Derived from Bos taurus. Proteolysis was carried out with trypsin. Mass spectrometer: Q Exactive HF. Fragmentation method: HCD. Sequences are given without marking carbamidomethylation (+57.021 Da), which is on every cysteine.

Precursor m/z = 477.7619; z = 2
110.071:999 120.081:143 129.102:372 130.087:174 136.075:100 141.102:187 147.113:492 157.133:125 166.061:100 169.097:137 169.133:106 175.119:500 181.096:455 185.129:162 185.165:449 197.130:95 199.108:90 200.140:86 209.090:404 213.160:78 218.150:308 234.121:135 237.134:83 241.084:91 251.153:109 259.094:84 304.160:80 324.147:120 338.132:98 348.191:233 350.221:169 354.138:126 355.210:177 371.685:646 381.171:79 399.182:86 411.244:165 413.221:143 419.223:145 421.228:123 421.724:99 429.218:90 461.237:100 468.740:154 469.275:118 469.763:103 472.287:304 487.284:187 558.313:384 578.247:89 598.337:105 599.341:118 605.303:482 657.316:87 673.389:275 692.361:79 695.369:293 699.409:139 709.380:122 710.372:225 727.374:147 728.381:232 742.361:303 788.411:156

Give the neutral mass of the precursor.
The calculation (m/z − 1.00728) × 2 returns 953.509 Da.

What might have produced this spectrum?
  LVHWNSAK [confident]

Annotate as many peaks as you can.
110.071 (immonium H); 129.102 (y1-H2O); 130.087 (y1-NH3); 147.113 (y1); 185.165 (a2); 200.140 (y2-H2O); 213.160 (b2); 218.150 (y2); 350.221 (b3); 371.685 (y6²⁺); 419.223 (y4); 605.303 (y5); 742.361 (y6)

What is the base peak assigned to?
The ion immonium H accounts for m/z 110.071: the immonium ion of histidine.

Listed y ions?
y1, y2, y4, y5 and y6.

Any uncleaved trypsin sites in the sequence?
It has none.